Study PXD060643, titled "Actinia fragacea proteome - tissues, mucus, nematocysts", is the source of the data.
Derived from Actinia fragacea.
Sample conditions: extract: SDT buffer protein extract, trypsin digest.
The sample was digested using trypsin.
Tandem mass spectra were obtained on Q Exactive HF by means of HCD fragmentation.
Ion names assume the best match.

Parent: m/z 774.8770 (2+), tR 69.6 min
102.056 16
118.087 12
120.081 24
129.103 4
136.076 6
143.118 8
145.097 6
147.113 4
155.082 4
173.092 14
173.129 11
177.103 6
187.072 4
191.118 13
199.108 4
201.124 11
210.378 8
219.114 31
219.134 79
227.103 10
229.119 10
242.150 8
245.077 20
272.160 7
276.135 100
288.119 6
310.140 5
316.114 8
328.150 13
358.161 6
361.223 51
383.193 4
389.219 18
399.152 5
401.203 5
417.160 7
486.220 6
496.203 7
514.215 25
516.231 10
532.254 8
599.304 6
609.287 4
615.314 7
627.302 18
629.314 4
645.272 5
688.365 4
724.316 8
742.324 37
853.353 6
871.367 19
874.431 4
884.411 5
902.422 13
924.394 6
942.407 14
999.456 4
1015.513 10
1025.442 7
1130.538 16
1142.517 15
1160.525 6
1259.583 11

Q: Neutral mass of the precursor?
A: (m/z − 1.00728) × 2 = 1547.739 Da.

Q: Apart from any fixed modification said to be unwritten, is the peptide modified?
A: No, nothing to report.

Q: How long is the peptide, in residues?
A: 15 amino acid residues.

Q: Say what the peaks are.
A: 118.087 = y_1 +V; 219.134 = y_2 +T; 1160.525 = y_11; 219.114 = b_2 +FA; 276.135 = b_3 +G; 389.219 = b_4 +L; 615.314 = b_6 +PE; 902.422 = b_9 +TGE; 1015.513 = b_10 +I; 1130.538 = b_11 +D; 1259.583 = b_12 +E; 201.124 = y_2-H2O; 272.160 = y_3-H2O; 401.203 = y_4-H2O; 516.231 = y_5-H2O; 629.314 = y_6-H2O; 1142.517 = y_11-H2O; 884.411 = b_9-H2O; 191.118 = a_2; 361.223 = a_4; 874.431 = a_9; 145.097 = internal-AT-CO; 155.082 = internal-AT-H2O; 173.092 = internal-AT; 187.072 = internal-GE; 199.108 = internal-PE-CO; 227.103 = internal-PE; 229.119 = internal-ID; 242.150 = internal-AGL; 245.077 = internal-DE; 288.119 = internal-ETG; 310.140 = internal-PET-H2O; 316.114 = internal-DEA; 328.150 = internal-PET; 358.161 = internal-EID; 417.160 = internal-ETGE; 514.215 = internal-PETGE; 627.302 = internal-PETGEI; 102.056 = imm. E; 120.081 = imm. F

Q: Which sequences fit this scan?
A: FAGLPETGEIDEATV - 99%

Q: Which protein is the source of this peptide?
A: Matrilysin-like (LOC116291177, A0A6P8HNB5, Actinia tenebrosa), residues 55 to 69; number of other genes with the same peptide: 2.

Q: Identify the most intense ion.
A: m/z 276.135 is assigned as b_3, that is, the first 3 residues (FAG), charge 1+.

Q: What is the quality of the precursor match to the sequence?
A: Expected m/z 774.8750; deviation +2.5 ppm.

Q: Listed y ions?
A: y1, y2 and y11.